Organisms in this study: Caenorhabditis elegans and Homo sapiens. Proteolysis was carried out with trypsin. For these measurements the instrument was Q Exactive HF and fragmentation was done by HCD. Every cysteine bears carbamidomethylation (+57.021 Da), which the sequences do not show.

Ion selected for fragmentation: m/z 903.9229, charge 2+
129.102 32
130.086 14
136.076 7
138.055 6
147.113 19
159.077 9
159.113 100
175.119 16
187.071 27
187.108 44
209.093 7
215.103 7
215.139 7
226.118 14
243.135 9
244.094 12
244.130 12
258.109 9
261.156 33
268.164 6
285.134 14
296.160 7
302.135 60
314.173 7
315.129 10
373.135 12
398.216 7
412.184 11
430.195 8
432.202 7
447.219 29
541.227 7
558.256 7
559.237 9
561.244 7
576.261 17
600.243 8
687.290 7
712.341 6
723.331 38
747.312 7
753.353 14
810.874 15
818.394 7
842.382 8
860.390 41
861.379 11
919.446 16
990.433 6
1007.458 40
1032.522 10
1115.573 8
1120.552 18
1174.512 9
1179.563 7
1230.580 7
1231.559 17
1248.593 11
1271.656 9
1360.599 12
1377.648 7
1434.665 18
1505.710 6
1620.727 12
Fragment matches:
ion	m/z
y1 +K	147.113
y2 +N	261.156
y4 +GE	447.219
y5 +E	576.261
y6 +F	723.331
y7 +H	860.390
y8 +F	1007.458
y9 +I	1120.552
y10 +Q	1248.593
y11 +E	1377.648
y12 +G	1434.665
y13 +A	1505.710
y13++	753.353
y14 +D	1620.727
y14++	810.874
b2 +SV	187.108
b3 +D	302.135
b5 +AG	430.195
b6 +E	559.237
b7 +Q	687.290
b11	1231.559
y1-H2O	129.102
y1-NH3	130.086
y2-NH3	244.130
y5-H2O	558.256
y7-H2O	842.382
y8-NH3	990.433
y10-H2O	1230.580
b5-H2O	412.184
b6-H2O	541.227
a2	159.113
int. DA-CO	159.077
int. DA	187.071
int. VD	215.103
int. EN	244.094
int. EQ	258.109
int. FH	285.134
int. GEQ	315.129
int. DAGE	373.135
int. IFH	398.216
int. FHF	432.202
int. FHFE	561.244
Interpretation: SVDAGEQIFHFEGENK
P(correct): 99%
Not ruled out: none found
PTMs: none
Elemental formula: C79H115N21O28
Theoretical neutral mass: 1805.8220 Da
Precursor error: +5.1 ppm
Explained intensity: 80%
Bond coverage: 13 of 15
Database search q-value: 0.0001
Source protein: Cuticle protein (CELE_E04F6.8, Q19063)
Protein positions: 48-63
Organism: Caenorhabditis elegans
Neutral mass: 1805.831 Da
Residues the ladder does not order: S1-V2, G13-E14